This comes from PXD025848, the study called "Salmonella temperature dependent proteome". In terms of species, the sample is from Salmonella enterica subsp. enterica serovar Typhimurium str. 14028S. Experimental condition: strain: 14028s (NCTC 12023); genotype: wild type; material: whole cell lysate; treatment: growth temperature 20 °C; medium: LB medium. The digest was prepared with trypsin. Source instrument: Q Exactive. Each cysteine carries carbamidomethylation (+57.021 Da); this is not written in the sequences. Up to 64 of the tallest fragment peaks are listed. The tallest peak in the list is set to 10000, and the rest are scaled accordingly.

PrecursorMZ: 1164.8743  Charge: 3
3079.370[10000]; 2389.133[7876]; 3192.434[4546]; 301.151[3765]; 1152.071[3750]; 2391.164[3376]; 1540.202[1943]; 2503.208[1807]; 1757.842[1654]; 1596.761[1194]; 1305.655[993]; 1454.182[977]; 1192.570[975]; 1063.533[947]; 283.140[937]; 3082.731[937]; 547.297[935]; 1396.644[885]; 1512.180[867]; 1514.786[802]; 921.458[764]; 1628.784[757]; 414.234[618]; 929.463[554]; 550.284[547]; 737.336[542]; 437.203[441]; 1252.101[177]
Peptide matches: {"NSVIGDDCEISPYSVVEDAHLEAACTIGPFAR": "probable, 90%"}
Modified residues: only the fixed ones
Molecular formula: C149H230N40O53S2
Theoretical neutral mass: 3491.5973 Da
Mass error: +1.1 ppm
Intensity explained: 70%
Bond coverage: 13 of 31
Precursor neutral mass: 3491.601 Da
Ions assigned:
mz,ion
283.14,b3-H2O
301.15,b3
414.23,b4
547.30,y5
921.46,y8
1063.53,y10
1152.07,y21^2
1192.57,y11
1252.10,y23^2
1305.66,y12
1396.64,y25^2
1454.18,y26^2
1540.20,y28^2
1596.76,y29^2
1628.78,y15
1757.84,y16
2503.21,y23
3079.37,y28
3192.43,y29